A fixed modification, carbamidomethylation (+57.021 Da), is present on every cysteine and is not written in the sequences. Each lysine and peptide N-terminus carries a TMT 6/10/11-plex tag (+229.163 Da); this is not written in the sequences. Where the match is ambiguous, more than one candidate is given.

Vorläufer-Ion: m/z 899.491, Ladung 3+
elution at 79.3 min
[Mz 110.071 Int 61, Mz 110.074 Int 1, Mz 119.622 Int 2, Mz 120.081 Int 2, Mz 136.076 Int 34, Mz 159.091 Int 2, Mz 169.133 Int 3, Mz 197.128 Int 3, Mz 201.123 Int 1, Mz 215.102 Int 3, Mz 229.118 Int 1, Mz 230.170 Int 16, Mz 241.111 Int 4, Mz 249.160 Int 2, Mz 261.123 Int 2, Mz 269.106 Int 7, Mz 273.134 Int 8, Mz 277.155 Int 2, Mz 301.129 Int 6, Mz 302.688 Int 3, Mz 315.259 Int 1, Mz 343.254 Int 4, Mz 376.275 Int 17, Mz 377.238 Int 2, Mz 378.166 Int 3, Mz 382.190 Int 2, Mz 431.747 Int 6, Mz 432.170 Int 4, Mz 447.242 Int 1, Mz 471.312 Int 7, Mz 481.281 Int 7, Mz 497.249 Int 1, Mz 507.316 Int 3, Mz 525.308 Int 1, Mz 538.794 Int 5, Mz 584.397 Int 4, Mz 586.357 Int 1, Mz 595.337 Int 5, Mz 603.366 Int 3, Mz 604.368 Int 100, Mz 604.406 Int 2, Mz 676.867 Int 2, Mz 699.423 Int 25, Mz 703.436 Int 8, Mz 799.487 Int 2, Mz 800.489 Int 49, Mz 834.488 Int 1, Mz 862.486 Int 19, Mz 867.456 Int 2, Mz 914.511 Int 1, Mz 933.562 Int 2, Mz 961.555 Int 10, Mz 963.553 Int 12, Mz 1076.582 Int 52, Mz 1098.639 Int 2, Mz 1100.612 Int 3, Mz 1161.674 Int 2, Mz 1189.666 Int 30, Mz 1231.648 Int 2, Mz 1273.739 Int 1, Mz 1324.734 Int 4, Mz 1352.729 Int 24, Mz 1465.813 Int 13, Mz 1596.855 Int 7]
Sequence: LQLDYVDLYIMHYPVPMK
Estimated probability: 99%
Modified residues: only the fixed ones | Elemental formula: C122[13C]8H200N24[15N]2O31S2 | Protein match: Aldo-keto reductase family 1 member C13 (Akr1c13, Q8VC28) | Order taken from the database: none
Interpreted peaks:
[Mz 110.071 Int 61 imm(H), Mz 110.074 Int 1 n/a, Mz 119.622 Int 2 n/a, Mz 120.081 Int 2 n/a, Mz 136.076 Int 34 imm(Y), Mz 159.091 Int 2 n/a, Mz 169.133 Int 3 int. PV-CO, Mz 197.128 Int 3 int. PV, Mz 201.123 Int 1 int. LD-CO, Mz 215.102 Int 3 int. VD, Mz 229.118 Int 1 int. LD, Mz 230.170 Int 16 whole tag, Mz 241.111 Int 4 int. MH-CO, Mz 249.160 Int 2 int. LY-CO, Mz 261.123 Int 2 int. YP, Mz 269.106 Int 7 int. MH, Mz 273.134 Int 8 int. HY-CO, Mz 277.155 Int 2 int. LY, Mz 301.129 Int 6 int. HY, Mz 302.688 Int 3 y3(2+), Mz 315.259 Int 1 a1, Mz 343.254 Int 4 b1, Mz 376.275 Int 17 y1, Mz 377.238 Int 2 n/a, Mz 378.166 Int 3 int. DYV, Mz 382.190 Int 2 int. IMH, Mz 431.747 Int 6 n/a, Mz 432.170 Int 4 int. MHY, Mz 447.242 Int 1 n/a, Mz 471.312 Int 7 b2, Mz 481.281 Int 7 n/a, Mz 497.249 Int 1 int. HYPV, Mz 507.316 Int 3 y2, Mz 525.308 Int 1 n/a, Mz 538.794 Int 5 n/a, Mz 584.397 Int 4 b3, Mz 586.357 Int 1 y3-H2O, Mz 595.337 Int 5 n/a, Mz 603.366 Int 3 n/a, Mz 604.368 Int 100 y3, Mz 604.406 Int 2 n/a, Mz 676.867 Int 2 n/a, Mz 699.423 Int 25 b4, Mz 703.436 Int 8 y4, Mz 799.487 Int 2 n/a, Mz 800.489 Int 49 y5, Mz 834.488 Int 1 a5, Mz 862.486 Int 19 b5, Mz 867.456 Int 2 b12(2+), Mz 914.511 Int 1 n/a, Mz 933.562 Int 2 a6, Mz 961.555 Int 10 b6, Mz 963.553 Int 12 y6, Mz 1076.582 Int 52 b7, Mz 1098.639 Int 2 n/a, Mz 1100.612 Int 3 y7, Mz 1161.674 Int 2 a8, Mz 1189.666 Int 30 b8, Mz 1231.648 Int 2 y8, Mz 1273.739 Int 1 n/a, Mz 1324.734 Int 4 a9, Mz 1352.729 Int 24 b9, Mz 1465.813 Int 13 b10, Mz 1596.855 Int 7 b11]

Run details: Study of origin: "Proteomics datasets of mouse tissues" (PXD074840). The biological source of the sample is Mus musculus. Protein cleavage by trypsin. Acquired on Orbitrap Exploris 240 with HCD.